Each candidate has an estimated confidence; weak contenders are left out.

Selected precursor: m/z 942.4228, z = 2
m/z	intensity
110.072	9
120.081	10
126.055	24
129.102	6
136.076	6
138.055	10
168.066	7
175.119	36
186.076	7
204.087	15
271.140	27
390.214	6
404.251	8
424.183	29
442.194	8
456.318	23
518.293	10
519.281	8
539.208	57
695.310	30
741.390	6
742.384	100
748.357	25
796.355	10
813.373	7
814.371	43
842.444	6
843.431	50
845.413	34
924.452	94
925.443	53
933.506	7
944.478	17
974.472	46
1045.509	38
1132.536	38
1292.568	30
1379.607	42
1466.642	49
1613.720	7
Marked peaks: 175.119 (y1+ +R) | 742.384 (y6+) | 843.431 (y7+ +T) | 974.472 (y8+ +M) | 1045.509 (y9+ +A) | 1132.536 (y10+ +S) | 1292.568 (y11+ +C[Carbamidomethyl]) | 1379.607 (y12+ +S) | 1466.642 (y13+ +S) | 1613.720 (y14+ +F) | 271.140 (b3+ +VGN) | 129.102 (a2+) | 120.081 (imm(F))
Best hit: VGNFSSC[Carbamidomethyl]SAMTPQNLN[Deamidated]R
Certainty: 0.60
Could also be: VGNFSSC[Carbamidomethyl]SAMTPQ[Deamidated]NLNR (confidence 0.20); VGNFSSC[Carbamidomethyl]SAMTPQN[Deamidated]LNR (confidence 0.15)
The doubt is over which residue is modified.
Protein match: Keratin, type II cuticular Hb4 (KRT84, Q9NSB2)

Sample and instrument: Species sampled: Homo sapiens. Digestion of the proteins employed trypsin. MS2 fragmentation method: HCD.